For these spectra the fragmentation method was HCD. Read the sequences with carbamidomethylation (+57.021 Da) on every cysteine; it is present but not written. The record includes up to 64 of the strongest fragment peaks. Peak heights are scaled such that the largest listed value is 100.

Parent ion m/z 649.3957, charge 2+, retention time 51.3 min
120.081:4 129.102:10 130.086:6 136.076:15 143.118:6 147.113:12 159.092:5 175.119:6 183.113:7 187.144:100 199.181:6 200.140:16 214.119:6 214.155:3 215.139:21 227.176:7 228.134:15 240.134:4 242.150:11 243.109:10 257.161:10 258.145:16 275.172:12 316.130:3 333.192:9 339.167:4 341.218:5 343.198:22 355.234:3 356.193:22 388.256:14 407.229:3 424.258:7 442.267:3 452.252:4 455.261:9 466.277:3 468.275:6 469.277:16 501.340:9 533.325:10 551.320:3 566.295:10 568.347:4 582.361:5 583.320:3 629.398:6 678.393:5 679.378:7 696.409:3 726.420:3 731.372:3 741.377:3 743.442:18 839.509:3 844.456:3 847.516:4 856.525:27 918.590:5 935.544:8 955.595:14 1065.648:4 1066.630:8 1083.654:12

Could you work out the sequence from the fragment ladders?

The precursor has m/z 649.3957 and charge 2+, which gives a neutral mass of 1296.777 Da.

Start at 19.018 (water plus a proton) and follow the y series from the C-terminus:
y1 147.113: +128.095 = K
y2 275.172: +128.059 = Q
y3 388.256: +113.084 = L/I
y4 501.340: +113.084 = L/I
y5 629.398: +128.058 = Q
y6 743.442: +114.044 = N
y7 856.525: +113.083 = L/I
y8 955.595: +99.070 = V
y9 1083.654: +128.059 = Q
Remainder from the last y ion to MH+: 214.13 = maybe L/I + T; order not shown

Take a proton (1.007) as the start and read the b series from the N-terminus:
b2 215.139: +214.132 = maybe L/I + T; order not shown
b3 343.198: +128.059 = Q
b4 442.267: +99.069 = V

What the steps support is <214.132>QVLNQLLQK; they leave the rest open. Read L as L or I.

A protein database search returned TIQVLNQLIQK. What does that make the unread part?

Gap 214.132 -> TI (214.132)
Peptide mass: 1296.777 Da (calculated).

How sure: 99%
Fragment ions: {"a(2)": 187.144, "y(7)": 856.525, "b(3)": 343.198, "int. LNQ": 356.193, "b(2)": 215.139, "y(6)": 743.442, "int. QV-CO": 200.140, "y(2)-NH3": 258.145, "int. LNQL": 469.277, "int. QV": 228.134, "y(8)": 955.595, "y(3)": 388.256, "y(2)": 275.172, "y(1)": 147.113, "y(9)": 1083.654, "int. IQ": 242.150, "y(1)-H2O": 129.102, "int. NQ": 243.109, "y(2)-H2O": 257.161, "y(4)": 501.340, "int. QVLN": 455.261, "y(9)-NH3": 1066.630, "int. LI": 227.176, "b(4)-H2O": 424.258, "y(1)-NH3": 130.086, "int. LI-CO": 199.181, "y(5)": 629.398, "int. IQV": 341.218, "b(4)": 442.267, "int. IQ-CO": 214.155, "y(6)-NH3": 726.420, "int. QLI": 355.234}